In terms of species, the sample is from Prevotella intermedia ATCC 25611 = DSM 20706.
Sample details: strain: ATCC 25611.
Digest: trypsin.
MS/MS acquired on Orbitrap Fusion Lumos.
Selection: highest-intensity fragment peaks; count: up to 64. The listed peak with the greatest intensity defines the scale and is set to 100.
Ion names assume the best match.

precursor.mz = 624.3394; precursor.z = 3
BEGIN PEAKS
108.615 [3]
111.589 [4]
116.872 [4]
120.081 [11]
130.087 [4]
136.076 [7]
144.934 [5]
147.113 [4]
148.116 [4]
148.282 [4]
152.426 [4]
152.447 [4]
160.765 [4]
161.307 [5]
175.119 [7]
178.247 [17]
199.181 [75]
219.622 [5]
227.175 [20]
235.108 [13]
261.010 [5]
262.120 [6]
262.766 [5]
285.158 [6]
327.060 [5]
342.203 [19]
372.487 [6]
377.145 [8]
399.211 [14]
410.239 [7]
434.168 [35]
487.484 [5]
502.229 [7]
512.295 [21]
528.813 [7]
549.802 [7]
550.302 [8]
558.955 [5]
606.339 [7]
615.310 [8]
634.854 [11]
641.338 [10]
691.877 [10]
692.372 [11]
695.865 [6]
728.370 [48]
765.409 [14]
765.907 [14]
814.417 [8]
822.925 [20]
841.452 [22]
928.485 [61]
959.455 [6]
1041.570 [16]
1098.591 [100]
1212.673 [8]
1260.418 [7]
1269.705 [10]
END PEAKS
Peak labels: imm. F (120.081); y1 (175.119); a2 (199.181); b2 (227.175); internal-FN (262.120); internal-NGI (285.158); b3 (342.203); internal-DFN (377.145); y3 (399.211); internal-DFNG (434.168); y4 (512.295); y10++ (549.802); y10++ isotope (550.302); y11++ (606.339); y12++ (634.854); y5 (641.338); y13++ (691.877); y13++ isotope (692.372); y6 (728.370); y14++ (765.409); y14++ isotope (765.907); y15++ (822.925); y7 (841.452); y8 (928.485); y9 (1041.570); y10 (1098.591); b12-H2O (1212.673)
ID: ILDFNGIGLSLSEISHR
Confidence in the match: near certain
Modifications: none
Molecular formula: C83H135N23O26
Precursor error: +0.8 ppm
Intensity explained: 76%
Bonds covered: 14 of 16
Taxon: Prevotella intermedia
Precursor neutral mass: 1869.996 Da
Peptide ends: one end was not made by the enzyme